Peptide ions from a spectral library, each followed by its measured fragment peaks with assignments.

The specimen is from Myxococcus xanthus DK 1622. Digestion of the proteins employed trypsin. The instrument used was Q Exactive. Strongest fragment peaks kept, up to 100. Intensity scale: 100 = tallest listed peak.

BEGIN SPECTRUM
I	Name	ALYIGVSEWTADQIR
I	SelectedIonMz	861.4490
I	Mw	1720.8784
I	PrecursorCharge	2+
#|m/z|I [%]|label
1|119.049|3|
2|120.081|31|
3|129.102|27|GV-CO internal
4|130.086|3|
5|136.076|100|imm Y
6|143.118|3|IG-CO internal
7|147.113|7|
8|155.081|7|TA-H2O internal
9|157.097|8|GV internal
10|157.134|18|a2
11|159.092|3|imm W
12|169.134|3|
13|171.112|10|IG internal
14|173.092|3|TA internal
15|173.128|8|
16|175.119|33|y1
17|185.092|3|
18|185.128|29|b2
19|185.165|3|
20|187.108|6|VS internal
21|187.144|3|
22|197.129|3|
23|199.180|6|
24|200.103|6|
25|200.139|3|
26|201.123|7|
27|213.086|3|
28|215.138|6|
29|217.136|3|
30|225.160|4|
31|226.119|7|GVS-H2O internal
32|227.102|3|
33|227.176|6|
34|228.134|10|
35|229.118|3|
36|232.141|11|
37|242.149|11|QI internal
38|244.130|3|GVS internal
39|246.156|4|
40|249.160|26|LY-CO internal
41|261.156|9|
42|270.180|16|IGV internal
43|276.166|3|
44|277.154|12|LY internal
45|284.196|4|
46|297.119|3|
47|303.170|18|
48|334.177|12|YIG internal
49|341.218|9|
50|348.192|54|b3
51|355.235|4|
52|376.184|3|
53|402.238|4|
54|405.212|10|
55|416.262|26|y3
56|459.265|5|
57|461.276|3|b4
58|462.248|5|
59|495.181|7|
60|496.168|7|
61|504.281|9|
62|513.193|7|
63|514.178|6|
64|518.298|7|b5
65|531.288|8|y4
66|534.267|3|
67|590.287|7|
68|602.328|12|y5
69|608.270|7|
70|685.359|6|y6-H2O
71|689.365|11|
72|703.374|29|y6
73|746.394|14|
74|762.387|3|
75|825.417|3|
76|850.430|10|
77|852.429|13|
78|859.473|3|
79|889.453|41|y7
80|897.448|8|
81|916.498|30|
82|952.488|3|
83|998.504|4|
84|1018.497|25|y8
85|1061.518|4|
86|1062.526|7|
87|1063.513|8|
88|1065.540|3|
89|1079.562|28|
90|1087.524|4|y9-H2O
91|1105.528|80|y9
92|1176.619|5|
93|1192.636|14|
94|1204.596|24|y10
95|1243.593|6|
96|1261.617|96|y11
97|1293.689|7|
98|1374.713|17|y12
99|1375.692|8|
100|1537.755|6|y13
END SPECTRUM
Estimated probability: 0.99

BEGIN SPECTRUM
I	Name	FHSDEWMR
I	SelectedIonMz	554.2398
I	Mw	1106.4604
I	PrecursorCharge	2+
#|m/z|I [%]|label
1|83.061|2|
2|84.045|9|imm E-H2O
3|84.082|29|
4|86.097|50|
5|88.040|2|imm D
6|101.071|8|
7|102.055|8|imm E
8|103.528|2|
9|104.053|12|imm M
10|110.072|100|imm H
11|112.088|4|imm R-NH3
12|115.087|7|
13|119.082|7|
14|120.081|40|imm F
15|129.103|45|
16|130.087|7|
17|136.076|12|
18|138.066|3|
19|141.102|3|
20|143.118|6|
21|147.113|13|
22|157.097|8|
23|157.109|2|y1-H2O
24|157.134|3|
25|158.092|8|y1-NH3
26|159.078|2|
27|159.092|10|imm W
28|166.061|30|
29|167.081|3|
30|169.098|3|
31|169.134|4|
32|171.077|2|
33|171.149|8|
34|173.129|39|
35|175.119|43|y1
36|183.150|3|
37|184.109|3|
38|185.092|8|
39|185.129|3|
40|187.144|8|
41|189.087|3|
42|197.128|7|
43|197.165|2|
44|199.144|2|
45|201.123|13|
46|204.136|2|
47|212.101|31|
48|212.122|15|
49|213.087|3|
50|215.139|3|
51|225.099|8|HS internal
52|226.119|3|
53|230.114|2|
54|246.129|2|
55|246.155|2|
56|257.140|31|a2
57|266.157|3|
58|268.108|27|
59|276.169|2|
60|284.171|17|
61|285.135|85|b2
62|285.168|4|
63|289.132|3|y2-NH3
64|306.158|3|y2
65|311.171|15|
66|332.108|3|SDE internal
67|351.213|4|
68|399.199|2|
69|445.235|3|
70|449.216|2|
71|453.248|2|
72|453.749|3|
73|471.699|17|y7-H2O++
74|480.704|28|y7++
75|492.241|8|y3
76|536.717|2|
77|545.728|2|precursor-NH3++
78|574.290|2|
79|577.304|4|
80|578.311|8|
81|595.323|9|
82|596.322|13|
83|621.282|27|y4
84|637.296|3|
85|695.392|3|
86|708.401|4|
87|712.375|3|
88|725.436|2|
89|728.406|7|
90|736.308|16|y5
91|805.329|9|y6-H2O
92|809.446|4|
93|823.341|83|y6
94|833.322|7|
95|910.414|10|
96|924.474|6|
97|1011.511|12|
END SPECTRUM
Estimated probability: 0.99

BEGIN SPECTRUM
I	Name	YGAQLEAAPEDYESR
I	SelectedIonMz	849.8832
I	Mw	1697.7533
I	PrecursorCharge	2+
#|m/z|I [%]|label
1|129.066|3|GA internal
2|129.103|2|
3|136.076|17|imm Y
4|175.119|8|y1
5|193.097|2|a2
6|196.144|2|
7|197.129|3|
8|200.103|16|AQ internal
9|201.087|2|EA internal
10|214.156|6|QL-CO internal
11|221.092|27|b2
12|224.138|2|
13|225.124|2|LE-H2O internal
14|227.526|2|
15|242.150|6|QL internal
16|243.135|3|LE internal
17|247.107|2|
18|256.155|7|
19|257.125|23|GAQ internal
20|262.151|23|y2
21|268.165|2|
22|292.129|20|b3
23|309.155|20|
24|314.171|3|LEA internal
25|325.187|3|
26|334.176|3|
27|342.131|2|PED internal
28|354.166|3|
29|358.141|2|
30|370.209|8|GAQL internal
31|375.168|5|
32|391.193|2|y3
33|392.191|4|a4
34|403.162|3|b4-NH3
35|405.215|2|
36|420.187|23|b4
37|420.238|2|
38|425.204|7|
39|442.228|2|AQLE internal
40|446.204|2|
41|448.194|2|y7++
42|468.247|2|
43|471.231|2|
44|482.225|3|
45|488.251|9|
46|489.243|2|
47|499.255|2|
48|505.277|9|a5
49|516.244|2|b5-NH3
50|533.276|6|b5
51|534.269|3|
52|554.257|25|y4
53|570.286|2|
54|577.303|2|
55|592.836|6|
56|617.294|3|
57|669.285|10|y5
58|688.329|3|
59|705.376|2|
60|733.347|3|b7
61|817.391|2|
62|878.358|2|y7-NH3
63|895.378|100|y7
64|948.393|2|
65|966.416|49|y8
66|1037.454|63|y9
67|1148.481|7|y10-H2O
68|1166.495|60|y10
69|1279.580|40|y11
END SPECTRUM
Estimated probability: 0.99

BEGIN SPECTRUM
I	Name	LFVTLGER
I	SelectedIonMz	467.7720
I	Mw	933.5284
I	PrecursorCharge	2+
#|m/z|I [%]|label
1|66.720|8|
2|66.724|1|
3|70.066|13|
4|72.082|24|imm V
5|74.061|1|imm T
6|84.045|2|imm E-H2O
7|84.082|4|
8|86.097|100|imm L/I
9|87.056|2|
10|88.040|3|
11|90.056|6|
12|101.072|2|
13|102.056|1|imm E
14|104.053|7|
15|110.072|2|
16|112.087|1|imm R-NH3
17|115.087|1|
18|116.071|2|
19|120.081|83|imm F
20|129.103|8|
21|136.076|8|
22|141.102|1|
23|143.118|1|
24|147.113|1|
25|157.134|1|
26|158.092|4|y1-NH3
27|173.128|5|VT-CO internal
28|175.119|19|y1
29|183.113|3|VT-H2O internal
30|187.072|2|GE internal
31|187.145|3|TL-CO internal
32|191.086|1|
33|200.140|4|
34|201.124|7|VT internal
35|215.139|2|TL internal
36|219.150|8|FV-CO internal
37|233.165|81|a2
38|247.144|3|FV internal
39|261.160|41|b2
40|283.130|1|
41|287.134|1|y2-NH3
42|296.197|2|
43|330.181|1|
44|344.156|5|y3-NH3
45|360.228|1|b3
46|361.183|15|y3
47|443.271|1|b4-H2O
48|457.240|3|y4-NH3
49|474.267|15|y4
50|488.316|1|
51|531.292|1|
52|558.292|1|y5-NH3
53|575.316|45|y5
54|603.341|1|
55|656.381|4|
56|657.368|1|
57|674.384|70|y6
58|706.388|1|
59|803.453|3|
60|821.450|15|y7
END SPECTRUM
Estimated probability: 0.99

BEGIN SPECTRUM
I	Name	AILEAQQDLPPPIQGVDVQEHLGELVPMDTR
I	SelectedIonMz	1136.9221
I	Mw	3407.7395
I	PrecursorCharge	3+
#|m/z|I [%]|label
1|243.134|11|LE internal
2|244.092|2|QD internal
3|246.156|2|
4|276.167|49|y2
5|298.213|9|b3
6|300.191|2|
7|311.135|4|EAQ-H2O internal
8|314.170|8|LEA internal
9|329.145|2|EAQ internal
10|355.124|4|
11|356.219|2|ILE internal
12|372.150|4|QQD internal
13|385.209|8|
14|399.261|2|a4
15|405.250|4|LPPP internal
16|427.255|10|b4
17|442.231|2|LEAQ internal
18|443.189|4|AQQD internal
19|468.206|2|
20|470.293|2|
21|498.292|8|b5
22|513.265|5|
23|533.310|4|PPPIQ internal
24|554.221|2|
25|570.287|2|
26|572.233|5|
27|619.287|35|y5
28|626.352|10|b6
29|632.340|2|
30|667.308|2|
31|678.362|2|
32|685.319|7|
33|718.356|6|y6
34|754.407|5|b7
35|798.398|2|
36|804.425|8|
37|809.749|2|
38|810.082|8|
39|831.438|2|y7
40|851.432|2|b8-H2O
41|852.408|5|b8-NH3
42|854.459|2|
43|869.438|18|b8
44|890.434|2|
45|918.470|2|
46|935.495|2|
47|947.968|2|y17++
48|948.476|4|y17++ M+1
49|965.495|4|b9-NH3
50|971.512|2|
51|982.518|10|b9
52|1017.502|10|y9
53|1098.552|2|
54|1117.057|7|y20++
55|1130.583|4|y10
56|1131.582|5|b21-NH3++
57|1160.594|2|
58|1165.594|29|y21++
59|1190.582|2|
60|1205.118|4|y22-H2O++
61|1214.127|100|y22++
62|1216.092|9|
63|1248.617|2|
64|1256.112|2|
65|1263.674|8|
66|1267.648|6|y11
67|1270.673|9|y23++
68|1274.683|11|
69|1328.174|5|y24++
70|1329.699|2|
71|1355.176|2|
72|1375.728|4|
73|1383.701|2|y25-NH3++
74|1384.203|5|y25-NH3++ M+1
75|1392.700|3|
76|1396.689|2|y12
77|1398.713|2|
78|1410.735|2|
79|1447.728|2|y26-NH3++
80|1492.252|4|
81|1504.780|4|
82|1524.741|2|y13
83|1525.758|3|y13 M+1
84|1575.771|4|
85|1615.789|2|
86|1623.806|6|y14
87|1632.833|2|
88|1711.874|2|
89|1738.829|4|y15
90|1747.852|12|
91|1808.957|9|
92|1846.919|2|
93|1894.935|4|y17
94|1895.924|5|y17 M+1
95|2152.050|6|
96|2153.102|9|
97|2154.060|4|
98|2155.095|2|
99|2233.109|4|y20
100|2330.168|2|y21
END SPECTRUM
Estimated probability: 0.99